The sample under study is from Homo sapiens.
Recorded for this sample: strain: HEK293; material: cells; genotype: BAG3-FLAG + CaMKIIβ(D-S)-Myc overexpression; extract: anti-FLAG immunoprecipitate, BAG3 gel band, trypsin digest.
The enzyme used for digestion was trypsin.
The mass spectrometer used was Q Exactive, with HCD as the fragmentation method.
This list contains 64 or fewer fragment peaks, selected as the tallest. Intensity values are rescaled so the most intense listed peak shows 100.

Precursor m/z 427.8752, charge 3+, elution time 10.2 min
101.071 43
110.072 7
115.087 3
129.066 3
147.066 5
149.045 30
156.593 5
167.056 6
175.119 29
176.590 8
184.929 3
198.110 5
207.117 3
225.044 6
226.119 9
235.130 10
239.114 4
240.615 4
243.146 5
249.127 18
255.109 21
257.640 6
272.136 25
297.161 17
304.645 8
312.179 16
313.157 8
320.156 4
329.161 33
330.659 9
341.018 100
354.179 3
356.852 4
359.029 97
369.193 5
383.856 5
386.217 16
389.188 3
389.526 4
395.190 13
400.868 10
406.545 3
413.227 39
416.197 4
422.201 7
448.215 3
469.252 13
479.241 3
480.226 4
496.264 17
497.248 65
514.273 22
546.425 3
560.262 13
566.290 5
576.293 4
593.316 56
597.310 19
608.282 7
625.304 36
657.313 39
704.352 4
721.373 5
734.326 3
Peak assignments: {"101.071": "imm. Q", "110.072": "imm. H", "156.593": "y2²⁺", "175.119": "y1", "198.110": "y3-H2O²⁺", "207.117": "y3²⁺", "226.119": "internal PQ", "239.114": "internal TH", "240.615": "b4-NH3²⁺", "249.127": "b4²⁺", "255.109": "b2-NH3", "272.136": "b2", "297.161": "y5-CH4SO²⁺", "304.645": "b5-NH3²⁺", "312.179": "y2", "313.157": "b5²⁺", "320.156": "y5-H2O²⁺", "329.161": "y5²⁺", "354.179": "internal PQQ", "369.193": "b3", "406.545": "p-CH4SO³⁺", "413.227": "y3", "422.201": "p-NH3³⁺", "448.215": "y7-H2O²⁺", "469.252": "a4", "479.241": "b4-H2O", "480.226": "b4-NH3", "496.264": "y4-CH4SO", "497.248": "b4", "560.262": "y4", "593.316": "y5-CH4SO", "597.310": "a5", "608.282": "b5-NH3", "625.304": "b5", "657.313": "y5", "704.352": "b6-H2O", "721.373": "y6-CH4SO"}
What it could be:
#1 DRPQQPM(ox)THR (confidence 99%)
Modified residues: oxidation on M7
Formula: C51H84N20O17S
Error: -0.5 ppm
Backbone bonds with an ion: 8 of 9
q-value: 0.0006
Protein match: BAG family molecular chaperone regulator 3 (BAG3, O95817)
Protein positions: 300-309
Protein's organism: Homo sapiens
Termini: one end was not made by the enzyme